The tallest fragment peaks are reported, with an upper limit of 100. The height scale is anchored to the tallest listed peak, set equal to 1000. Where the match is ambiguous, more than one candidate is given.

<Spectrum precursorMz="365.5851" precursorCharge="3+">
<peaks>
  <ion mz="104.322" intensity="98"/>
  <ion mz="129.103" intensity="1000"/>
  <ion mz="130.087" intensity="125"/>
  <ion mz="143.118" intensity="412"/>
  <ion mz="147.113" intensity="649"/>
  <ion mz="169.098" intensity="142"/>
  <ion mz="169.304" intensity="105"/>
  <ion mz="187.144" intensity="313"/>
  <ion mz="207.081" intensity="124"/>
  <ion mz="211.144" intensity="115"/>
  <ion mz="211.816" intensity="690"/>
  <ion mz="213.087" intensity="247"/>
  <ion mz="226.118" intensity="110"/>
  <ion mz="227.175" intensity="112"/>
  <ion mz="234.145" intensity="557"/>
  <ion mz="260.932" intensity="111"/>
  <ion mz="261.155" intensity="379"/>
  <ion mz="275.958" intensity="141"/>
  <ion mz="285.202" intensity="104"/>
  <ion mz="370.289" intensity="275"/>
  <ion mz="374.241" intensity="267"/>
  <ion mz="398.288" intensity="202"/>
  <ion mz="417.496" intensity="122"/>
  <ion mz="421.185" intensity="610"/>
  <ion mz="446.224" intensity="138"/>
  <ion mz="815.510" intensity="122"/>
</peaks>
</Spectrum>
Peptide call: RKIPLILNK
Probability correct: 99%
PTMs: none; Formula: C51H95N15O11; Bonds covered: 5 of 8; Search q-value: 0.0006; Protein's organism: Bacillus subtilis; Order not fixed by the main ion series: R1-K2, P4-I6
Peak labels: y(1) 147.113, y(2) 261.155, y(3) 374.241, b(2) 285.202, b(3) 398.288, y(1)-H2O 129.103, y(1)-NH3 130.087, a(3) 370.289

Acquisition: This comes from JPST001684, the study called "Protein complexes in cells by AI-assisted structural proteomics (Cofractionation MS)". organism=Bacillus subtilis subsp. subtilis str. 168. Sample details: strain: 168. Peptides were generated by digestion with trypsin. Tandem mass spectra were obtained on Q Exactive.